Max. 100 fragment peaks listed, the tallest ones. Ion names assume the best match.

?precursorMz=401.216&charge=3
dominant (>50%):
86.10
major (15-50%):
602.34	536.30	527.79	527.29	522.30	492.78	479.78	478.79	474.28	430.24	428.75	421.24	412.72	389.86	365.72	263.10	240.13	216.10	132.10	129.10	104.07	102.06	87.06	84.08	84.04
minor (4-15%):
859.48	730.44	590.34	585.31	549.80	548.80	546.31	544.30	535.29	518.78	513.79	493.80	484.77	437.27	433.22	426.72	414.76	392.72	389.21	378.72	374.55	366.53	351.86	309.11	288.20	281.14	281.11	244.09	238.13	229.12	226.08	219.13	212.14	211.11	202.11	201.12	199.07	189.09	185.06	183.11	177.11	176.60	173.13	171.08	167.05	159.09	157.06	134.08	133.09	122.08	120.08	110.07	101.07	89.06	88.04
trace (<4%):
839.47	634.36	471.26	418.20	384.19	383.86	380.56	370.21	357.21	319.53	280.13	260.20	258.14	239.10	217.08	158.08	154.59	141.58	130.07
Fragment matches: L/I immonium at 86.10, y6-H2O++ at 421.24, y1 at 132.10, y7++ at 479.78, y3 at 474.28, y6++ at 430.24, y4 at 602.34, K-NH3 immonium at 84.08, E-H2O immonium at 84.04, a1 at 87.06, a2 at 216.10, y5++ at 365.72, E immonium at 102.06, y2 at 288.20, y8-H2O++ at 535.29, y5 at 730.44, b2 at 244.09, Q immonium at 101.07, y4-NH3 at 585.31, b2-H2O at 226.08, W immonium at 159.09, y8++ at 544.30, y6 at 859.48, y5-NH3++ at 357.21, y7-NH3++ at 471.26
Proposed peptide: NEVEKQWRL (confidence 99%)
Modified residues: none | Chemical formula: C53H84N16O16 | Backbone bonds with an ion: 8 of 8 | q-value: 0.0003 | Organism: Homo sapiens | Precursor neutral mass: 1200.626 Da

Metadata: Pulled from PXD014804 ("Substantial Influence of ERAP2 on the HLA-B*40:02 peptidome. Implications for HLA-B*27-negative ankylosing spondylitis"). Sample species: Homo sapiens. Recorded for this sample: strain: HMy2.C1R transfected with HLA-B*40:02; material: B lymphoblastoid cells; extract: HLA class I-bound peptides (W6/32 immunoaffinity, acid elution). Data were acquired on peptides that had not been treated with a protease. The peptide ions were fragmented by HCD; the mass spectrometer was Q Exactive.